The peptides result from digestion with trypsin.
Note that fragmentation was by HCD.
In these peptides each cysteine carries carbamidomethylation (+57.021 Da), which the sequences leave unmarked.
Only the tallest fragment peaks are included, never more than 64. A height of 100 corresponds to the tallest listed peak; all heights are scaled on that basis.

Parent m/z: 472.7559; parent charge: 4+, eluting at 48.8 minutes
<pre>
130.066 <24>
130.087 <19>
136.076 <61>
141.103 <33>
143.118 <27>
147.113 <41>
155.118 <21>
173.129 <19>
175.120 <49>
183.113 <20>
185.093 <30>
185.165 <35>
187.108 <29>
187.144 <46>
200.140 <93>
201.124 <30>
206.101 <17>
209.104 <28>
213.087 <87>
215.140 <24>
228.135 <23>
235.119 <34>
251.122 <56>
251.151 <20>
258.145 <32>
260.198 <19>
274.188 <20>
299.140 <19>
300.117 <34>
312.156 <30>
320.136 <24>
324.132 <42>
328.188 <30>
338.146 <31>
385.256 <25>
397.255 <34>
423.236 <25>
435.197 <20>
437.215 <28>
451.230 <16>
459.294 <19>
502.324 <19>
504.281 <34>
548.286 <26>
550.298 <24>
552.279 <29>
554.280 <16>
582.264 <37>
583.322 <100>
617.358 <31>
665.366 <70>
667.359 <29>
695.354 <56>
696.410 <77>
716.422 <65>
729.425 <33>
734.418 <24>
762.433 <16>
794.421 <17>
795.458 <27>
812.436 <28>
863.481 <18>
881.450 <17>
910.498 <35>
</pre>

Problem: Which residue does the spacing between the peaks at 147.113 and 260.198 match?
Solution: Observed 113.085, residue mass 113.084, matched to leucine or isoleucine (L/I).

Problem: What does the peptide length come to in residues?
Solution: The peptide is 17 residues long.

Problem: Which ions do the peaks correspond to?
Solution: y1-NH3 130.087; y1 147.113; y2 260.198; int(SPD) 300.117; int(PDV) 312.156; int(HAE-H2O) 320.136; int(GEH) 324.132; int(DVL) 328.188; int(HAE) 338.146; y3 397.255; int(PHAE) 435.197; int(LGEH) 437.215; int(HAEI) 451.230; y9²⁺ 504.281; int(PHAEI) 548.286; b5 582.264; y5 583.322; a6 667.359; b6 695.354; y6 696.410; b7 794.421; b8 881.450; y8 910.498

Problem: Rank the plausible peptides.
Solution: FPHAEIVSPDVLGEHLK, 99%

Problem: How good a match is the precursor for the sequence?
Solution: Theoretical m/z 472.7545; mass error +2.9 ppm.

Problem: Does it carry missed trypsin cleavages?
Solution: No.

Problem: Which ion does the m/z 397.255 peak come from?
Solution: Assignment for m/z 397.255: y3, i.e. the last 3 residues (HLK), charge 1+.